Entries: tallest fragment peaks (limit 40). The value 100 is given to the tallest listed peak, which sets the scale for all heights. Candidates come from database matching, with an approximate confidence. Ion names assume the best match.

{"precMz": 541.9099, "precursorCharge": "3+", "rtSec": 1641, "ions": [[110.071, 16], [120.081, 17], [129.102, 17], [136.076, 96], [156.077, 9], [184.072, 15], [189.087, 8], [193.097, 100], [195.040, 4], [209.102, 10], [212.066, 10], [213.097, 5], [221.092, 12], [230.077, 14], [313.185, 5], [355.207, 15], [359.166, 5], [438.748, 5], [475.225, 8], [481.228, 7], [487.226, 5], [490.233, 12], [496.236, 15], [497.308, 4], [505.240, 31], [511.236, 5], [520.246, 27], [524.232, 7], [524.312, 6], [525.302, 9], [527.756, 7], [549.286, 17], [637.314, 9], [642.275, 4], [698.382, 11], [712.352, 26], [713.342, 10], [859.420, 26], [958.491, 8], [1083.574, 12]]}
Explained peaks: {"imm H": 110.071, "imm F": 120.081, "y1-H2O": 129.102, "imm Y": 136.076, "a2": 193.097, "internal HA": 209.102, "b2": 221.092, "internal N[+0.9840]N": 230.077, "y3": 355.207, "y5": 549.286, "y6": 712.352, "y7": 859.420, "y8": 958.491}
Peptide: GYSEN[+0.9840]NVFYGHHAK
Estimated confidence: 45%
Not ruled out: GYSENN[+0.9840]VFYGHHAK, 45%
The site of the modification is ambiguous.
Protein: WD repeat-containing protein 1 (WDR1, O75083) | Species: Homo sapiens

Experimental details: The sample material stems from Homo sapiens. The technique used to fragment the peptides was HCD.